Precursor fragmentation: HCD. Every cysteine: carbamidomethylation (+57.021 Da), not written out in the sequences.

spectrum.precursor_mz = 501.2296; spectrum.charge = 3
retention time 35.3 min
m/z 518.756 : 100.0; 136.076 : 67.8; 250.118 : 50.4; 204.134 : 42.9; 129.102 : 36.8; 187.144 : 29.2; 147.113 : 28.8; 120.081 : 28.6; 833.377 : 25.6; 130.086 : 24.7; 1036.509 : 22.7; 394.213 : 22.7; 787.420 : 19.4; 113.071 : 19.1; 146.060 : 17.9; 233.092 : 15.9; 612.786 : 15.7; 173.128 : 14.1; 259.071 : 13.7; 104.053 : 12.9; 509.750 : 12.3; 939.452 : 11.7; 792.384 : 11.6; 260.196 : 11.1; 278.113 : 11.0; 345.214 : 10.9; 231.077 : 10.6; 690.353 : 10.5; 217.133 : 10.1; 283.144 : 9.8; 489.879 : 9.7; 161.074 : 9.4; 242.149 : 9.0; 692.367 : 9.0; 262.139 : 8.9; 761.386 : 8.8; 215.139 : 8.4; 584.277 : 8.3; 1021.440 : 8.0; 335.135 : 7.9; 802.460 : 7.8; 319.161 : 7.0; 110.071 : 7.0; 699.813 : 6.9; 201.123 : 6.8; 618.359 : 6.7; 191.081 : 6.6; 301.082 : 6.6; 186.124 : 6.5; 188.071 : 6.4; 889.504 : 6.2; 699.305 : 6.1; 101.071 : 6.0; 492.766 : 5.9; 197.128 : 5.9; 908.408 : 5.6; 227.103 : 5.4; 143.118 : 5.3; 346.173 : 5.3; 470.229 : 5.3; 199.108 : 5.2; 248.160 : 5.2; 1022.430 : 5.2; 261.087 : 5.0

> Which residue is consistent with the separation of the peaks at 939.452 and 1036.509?
Spacing 97.057 -> proline (P), residue mass 97.053.

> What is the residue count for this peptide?
Peptide length = 13 residues.

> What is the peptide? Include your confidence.
NYGMPFSRTEDGK
ID confidence: 99%

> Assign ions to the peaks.
518.756 → y9(2+)
136.076 → imm. Y
250.118 → a2
204.134 → y2
129.102 → y1-H2O
147.113 → y1
120.081 → imm. F
130.086 → y1-NH3
1036.509 → y9
612.786 → y11(2+)
104.053 → imm. M
509.750 → y9-H2O(2+)
939.452 → y8
792.384 → y7
278.113 → b2
584.277 → y10(2+)
335.135 → b3
319.161 → y3
186.124 → y2-H2O
470.229 → y8(2+)
261.087 → b2-NH3

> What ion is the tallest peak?
The peak at m/z 518.756 is y9(2+): the last 9 residues (PFSRTEDGK), charge 2+.